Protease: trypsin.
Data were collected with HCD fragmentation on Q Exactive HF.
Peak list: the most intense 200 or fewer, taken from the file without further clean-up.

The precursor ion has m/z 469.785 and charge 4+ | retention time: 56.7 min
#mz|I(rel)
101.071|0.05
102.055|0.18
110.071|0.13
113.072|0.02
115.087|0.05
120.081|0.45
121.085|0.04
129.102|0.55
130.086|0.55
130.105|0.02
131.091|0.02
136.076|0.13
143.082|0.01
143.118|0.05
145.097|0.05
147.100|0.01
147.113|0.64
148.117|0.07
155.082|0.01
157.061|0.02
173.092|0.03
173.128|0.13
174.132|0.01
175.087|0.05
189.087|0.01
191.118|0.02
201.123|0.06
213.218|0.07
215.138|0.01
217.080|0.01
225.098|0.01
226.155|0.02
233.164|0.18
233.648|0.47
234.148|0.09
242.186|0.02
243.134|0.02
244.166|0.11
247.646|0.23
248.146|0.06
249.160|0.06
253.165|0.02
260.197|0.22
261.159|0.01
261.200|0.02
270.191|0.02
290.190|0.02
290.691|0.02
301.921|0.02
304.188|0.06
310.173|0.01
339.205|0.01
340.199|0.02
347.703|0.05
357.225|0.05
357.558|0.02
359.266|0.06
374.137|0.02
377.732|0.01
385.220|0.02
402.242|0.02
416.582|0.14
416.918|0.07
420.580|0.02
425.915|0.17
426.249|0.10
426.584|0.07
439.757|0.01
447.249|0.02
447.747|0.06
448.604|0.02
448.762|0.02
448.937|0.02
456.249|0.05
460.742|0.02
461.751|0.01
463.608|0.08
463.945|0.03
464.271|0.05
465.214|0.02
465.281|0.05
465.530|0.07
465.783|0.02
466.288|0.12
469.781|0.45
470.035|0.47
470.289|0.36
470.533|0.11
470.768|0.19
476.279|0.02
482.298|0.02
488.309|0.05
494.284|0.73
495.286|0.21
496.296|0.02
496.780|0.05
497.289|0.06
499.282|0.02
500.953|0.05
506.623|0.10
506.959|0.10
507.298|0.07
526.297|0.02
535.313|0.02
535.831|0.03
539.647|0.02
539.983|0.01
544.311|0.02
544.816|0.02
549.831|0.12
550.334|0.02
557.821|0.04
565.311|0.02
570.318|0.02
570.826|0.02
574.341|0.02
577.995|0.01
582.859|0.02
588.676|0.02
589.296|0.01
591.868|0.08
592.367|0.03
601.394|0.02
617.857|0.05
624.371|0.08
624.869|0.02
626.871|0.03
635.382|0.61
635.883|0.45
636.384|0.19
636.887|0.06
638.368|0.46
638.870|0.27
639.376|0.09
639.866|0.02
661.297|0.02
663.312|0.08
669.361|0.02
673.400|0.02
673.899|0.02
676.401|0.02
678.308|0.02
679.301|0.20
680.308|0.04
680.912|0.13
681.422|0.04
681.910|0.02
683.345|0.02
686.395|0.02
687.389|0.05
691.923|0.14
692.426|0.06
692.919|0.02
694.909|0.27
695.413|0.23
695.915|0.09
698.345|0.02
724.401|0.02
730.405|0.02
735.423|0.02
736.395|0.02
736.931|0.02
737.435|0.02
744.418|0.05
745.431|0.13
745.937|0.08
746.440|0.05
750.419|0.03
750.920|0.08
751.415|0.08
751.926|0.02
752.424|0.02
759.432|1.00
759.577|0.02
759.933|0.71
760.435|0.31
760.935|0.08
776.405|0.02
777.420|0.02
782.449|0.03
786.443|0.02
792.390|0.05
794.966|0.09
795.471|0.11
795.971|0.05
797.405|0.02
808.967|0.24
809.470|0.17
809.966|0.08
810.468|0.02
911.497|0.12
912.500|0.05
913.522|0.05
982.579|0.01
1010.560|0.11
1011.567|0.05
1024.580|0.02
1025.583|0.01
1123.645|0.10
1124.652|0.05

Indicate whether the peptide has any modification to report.
No, there is none to report.

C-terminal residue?
Residue: lysine (K).

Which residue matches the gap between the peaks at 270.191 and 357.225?
The interval measures 87.034 and matches serine (S), residue mass 87.032.

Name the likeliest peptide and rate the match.
IRSHISIRPSQLEVLK
How sure: 0.99

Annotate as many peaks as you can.
147.113 y1 | 260.197 y2 | 359.266 y3 | 488.309 y4 | 601.394 y5 | 591.868 y10++ | 635.382 y11++ | 691.923 y12++ | 270.191 b2 | 357.225 b3 | 494.284 b4 | 247.646 b4++ | 304.188 b5++ | 347.703 b6++ | 482.298 b8++ | 574.341 b10++ | 638.368 b11++ | 425.915 b11+++ | 694.909 b12++ | 463.608 b12+++ | 759.432 b13++ | 506.623 b13+++ | 808.967 b14++ | 539.647 b14+++ | 129.102 y1-H2O | 130.086 y1-NH3 | 242.186 y2-H2O | 448.762 y8-NH3++ | 582.859 y10-H2O++ | 626.871 y11-NH3++ | 794.966 y14-H2O++ | 253.165 b2-NH3 | 340.199 b3-NH3 | 476.279 b4-H2O | 686.395 b12-NH3++ | 750.419 b13-H2O++ | 750.920 b13-NH3++ | 466.288 a4 | 465.281 parent-H2O++++ | 465.530 parent-NH3++++ | 469.781 parent++++ | 173.128 internal IS-CO | 201.123 internal IS | 215.138 internal LE-CO | 225.098 internal SH | 243.134 internal LE | 101.071 immonium Q | 102.055 immonium E | 110.071 immonium H | 130.105 y1-H2O isotope | 131.091 y1-NH3 isotope | 148.117 y1 isotope | 174.132 internal IS-CO isotope | 248.146 b4++ isotope | 261.200 y2 isotope | 426.249 b11+++ isotope | 426.584 b11+++ 2nd isotope | 463.945 b12+++ isotope | 465.783 parent-NH3++++ isotope | 470.035 parent++++ isotope | 470.289 parent++++ 2nd isotope | 495.286 b4 isotope | 506.959 b13+++ isotope | 507.298 b13+++ 2nd isotope | 539.983 b14+++ isotope | 592.367 y10++ isotope | 635.883 y11++ isotope | 636.384 y11++ 2nd isotope | 636.887 y11++ 3rd isotope | 638.870 b11++ isotope | 639.376 b11++ 2nd isotope | 692.426 y12++ isotope | 695.413 b12++ isotope | 695.915 b12++ 2nd isotope | 751.415 b13-NH3++ isotope | 759.933 b13++ isotope | 760.435 b13++ 2nd isotope | 760.935 b13++ 3rd isotope | 795.471 y14-H2O++ isotope | 795.971 y14-H2O++ 2nd isotope | 809.470 b14++ isotope | 809.966 b14++ 2nd isotope | 810.468 b14++ 3rd isotope

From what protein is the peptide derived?
Phosphatidylglycerophosphatase and protein-tyrosine phosphatase 1 (Ptpmt1, Q66GT5), residues 165 to 180.